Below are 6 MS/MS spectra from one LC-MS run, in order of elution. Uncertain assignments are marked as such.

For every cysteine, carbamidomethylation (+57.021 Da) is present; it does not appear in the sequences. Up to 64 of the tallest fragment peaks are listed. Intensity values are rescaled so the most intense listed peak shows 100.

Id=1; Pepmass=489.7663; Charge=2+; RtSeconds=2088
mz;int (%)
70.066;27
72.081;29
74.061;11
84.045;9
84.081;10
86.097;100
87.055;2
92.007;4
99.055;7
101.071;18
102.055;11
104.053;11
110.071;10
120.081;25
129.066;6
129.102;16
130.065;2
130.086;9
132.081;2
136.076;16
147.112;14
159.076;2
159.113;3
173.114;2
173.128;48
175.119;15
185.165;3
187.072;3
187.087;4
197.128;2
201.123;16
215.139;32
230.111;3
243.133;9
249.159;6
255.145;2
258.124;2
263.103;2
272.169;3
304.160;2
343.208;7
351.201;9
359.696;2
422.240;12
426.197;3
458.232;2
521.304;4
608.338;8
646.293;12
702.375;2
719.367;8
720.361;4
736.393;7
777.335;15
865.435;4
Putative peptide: LEQSVAGFK
Chance of being right: 99%
Formula: C44H71N11O14 | Mass error: -0.2 ppm | From protein: ATP synthase subunit beta (PANT1444_LOCUS20575, A0A7S0I4T9)
Labelled peaks: imm(V) = 72.081 | imm(E-H2O) = 84.045 | imm(K-NH3) = 84.081 | imm(L/I) = 86.097 | imm(Q) = 101.071 | imm(E) = 102.055 | imm(F) = 120.081 | internal AG = 129.066 | y1-H2O = 129.102 | y1-NH3 = 130.086 | y1 = 147.112 | a2 = 215.139 | b2 = 243.133 | y3 = 351.201 | y7-H2O(2+) = 359.696 | y4 = 422.240 | b4 = 458.232 | y5 = 521.304 | y6 = 608.338 | y7-NH3 = 719.367 | y7 = 736.393 | y8 = 865.435

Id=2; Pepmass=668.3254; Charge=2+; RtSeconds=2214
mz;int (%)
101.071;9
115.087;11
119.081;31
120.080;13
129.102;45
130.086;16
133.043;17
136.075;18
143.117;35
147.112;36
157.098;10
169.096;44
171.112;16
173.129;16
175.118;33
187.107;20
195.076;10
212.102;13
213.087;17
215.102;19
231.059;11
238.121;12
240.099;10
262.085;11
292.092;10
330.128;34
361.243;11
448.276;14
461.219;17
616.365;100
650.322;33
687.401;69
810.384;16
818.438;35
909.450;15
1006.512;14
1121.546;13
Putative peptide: VDDSTMAPASLTK
Chance of being right: 99%
Formula: C55H94N14O22S | Mass error: -1.9 ppm | From protein: ABC transporter domain-containing protein (PANT1444_LOCUS2853, A0A7S0E382)
Labelled peaks: y1-H2O = 129.102 | y1-NH3 = 130.086 | y1 = 147.112 | internal AP = 169.096 | a2 = 187.107 | b2 = 215.102 | internal DD = 231.059 | b3 = 330.128 | y3 = 361.243 | y4 = 448.276 | y6 = 616.365 | y7 = 687.401 | y8 = 818.438 | y10 = 1006.512 | y11 = 1121.546

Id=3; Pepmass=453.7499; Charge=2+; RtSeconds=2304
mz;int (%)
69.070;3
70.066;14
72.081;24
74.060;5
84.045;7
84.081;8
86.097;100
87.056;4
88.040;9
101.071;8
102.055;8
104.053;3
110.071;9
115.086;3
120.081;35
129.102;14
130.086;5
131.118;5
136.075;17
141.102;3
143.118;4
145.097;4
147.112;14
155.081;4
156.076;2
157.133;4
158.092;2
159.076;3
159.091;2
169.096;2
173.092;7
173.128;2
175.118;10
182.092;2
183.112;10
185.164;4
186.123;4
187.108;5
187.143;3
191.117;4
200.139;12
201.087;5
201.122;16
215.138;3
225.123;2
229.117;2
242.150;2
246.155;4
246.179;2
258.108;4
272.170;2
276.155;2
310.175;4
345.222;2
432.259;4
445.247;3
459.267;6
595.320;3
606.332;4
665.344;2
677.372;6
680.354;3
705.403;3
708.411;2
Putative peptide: EVAFNVAR isolated at M+1
Chance of being right: 80%
Labelled peaks: imm(V) = 72.081 | imm(E-H2O) = 84.045 | imm(N) = 87.056 | a1 = 102.055 | imm(F) = 120.081 | y1-NH3 = 158.092 | y1 = 175.118 | a2 = 201.122 | b2 = 229.117 | y2 = 246.155 | y3 = 345.222 | y4 = 459.267 | y5 = 606.332 | y6 = 677.372

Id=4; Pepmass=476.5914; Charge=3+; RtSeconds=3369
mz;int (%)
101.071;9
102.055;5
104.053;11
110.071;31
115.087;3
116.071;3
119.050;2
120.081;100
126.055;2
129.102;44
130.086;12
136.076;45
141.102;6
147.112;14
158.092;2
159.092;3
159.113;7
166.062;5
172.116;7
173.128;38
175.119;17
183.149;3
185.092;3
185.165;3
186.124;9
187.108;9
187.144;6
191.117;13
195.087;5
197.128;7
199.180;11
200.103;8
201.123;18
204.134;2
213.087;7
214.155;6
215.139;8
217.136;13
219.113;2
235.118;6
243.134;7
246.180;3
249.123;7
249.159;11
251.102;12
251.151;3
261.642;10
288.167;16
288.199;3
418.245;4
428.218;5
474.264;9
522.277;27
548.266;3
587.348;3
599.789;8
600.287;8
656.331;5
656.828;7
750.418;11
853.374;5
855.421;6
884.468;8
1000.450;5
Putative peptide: FAQIIGHIENTGK
Chance of being right: 55%
Labelled peaks: imm(Q) = 101.071 | imm(E) = 102.055 | imm(H) = 110.071 | imm(F) = 120.081 | y1-H2O = 129.102 | y1-NH3 = 130.086 | y1 = 147.112 | y2-H2O = 186.124 | y2-NH3 = 187.108 | a2 = 191.117 | y2 = 204.134 | b2 = 219.113 | y8(2+) = 428.218 | y5 = 548.266 | y8 = 855.421

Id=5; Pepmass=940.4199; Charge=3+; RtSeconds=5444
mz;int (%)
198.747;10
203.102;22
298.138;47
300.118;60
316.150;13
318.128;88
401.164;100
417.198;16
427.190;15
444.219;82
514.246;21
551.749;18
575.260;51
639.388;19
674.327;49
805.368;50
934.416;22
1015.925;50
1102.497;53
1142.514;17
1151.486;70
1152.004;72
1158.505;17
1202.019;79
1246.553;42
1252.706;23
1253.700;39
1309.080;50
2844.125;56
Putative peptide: TTDVTGTIVQFTGDDGSPAEMVMPGDR, carrying a sodium ion in place of a proton (+21.982 Da) at an undetermined site
Chance of being right: 40%
Labelled peaks: b2 = 203.102 | internal PAE = 298.138 | b3-H2O = 300.118 | internal TDV = 316.150 | b3 = 318.128 | b4 = 417.198 | y4-NH3 = 427.190 | y4 = 444.219 | y10(2+) = 551.749 | b6 = 575.260 | y6 = 674.327 | y7 = 805.368 | y8 = 934.416 | y19(2+) = 1015.925 | y10 = 1102.497 | y22-H2O(2+) = 1142.514 | y22(2+) = 1151.486 | y23(2+) = 1202.019 | y12 = 1246.553 | y25(2+) = 1309.080

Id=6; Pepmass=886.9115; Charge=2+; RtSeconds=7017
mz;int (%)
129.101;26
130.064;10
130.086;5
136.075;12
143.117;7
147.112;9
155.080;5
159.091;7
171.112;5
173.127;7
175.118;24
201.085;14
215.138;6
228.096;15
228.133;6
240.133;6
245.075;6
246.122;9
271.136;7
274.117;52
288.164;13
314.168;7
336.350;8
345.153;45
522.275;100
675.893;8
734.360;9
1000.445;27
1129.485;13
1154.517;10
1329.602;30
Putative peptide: SWAVSIEFTDDPHP[Oxidation]R
Chance of being right: 70%
Labelled peaks: internal AV-CO = 143.117 | imm(W) = 159.091 | internal AV = 171.112 | y1 = 175.118 | a2 = 246.122 | y2-NH3 = 271.136 | b2 = 274.117 | y2 = 288.164 | b3 = 345.153 | y4 = 522.275 | y8 = 1000.445 | y9 = 1129.485 | y11 = 1329.602

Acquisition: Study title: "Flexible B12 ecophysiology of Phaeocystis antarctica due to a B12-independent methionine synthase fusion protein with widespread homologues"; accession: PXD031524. Taxonomy: Phaeocystis antarctica. Tryptic digests of culture proteins; trap and C18 reverse-phase nano-LC (140 min gradient) on a Q Exactive Orbitrap, data-dependent top-10 MS2, label-free. The proteins were cleaved with trypsin. Instrument = Q Exactive.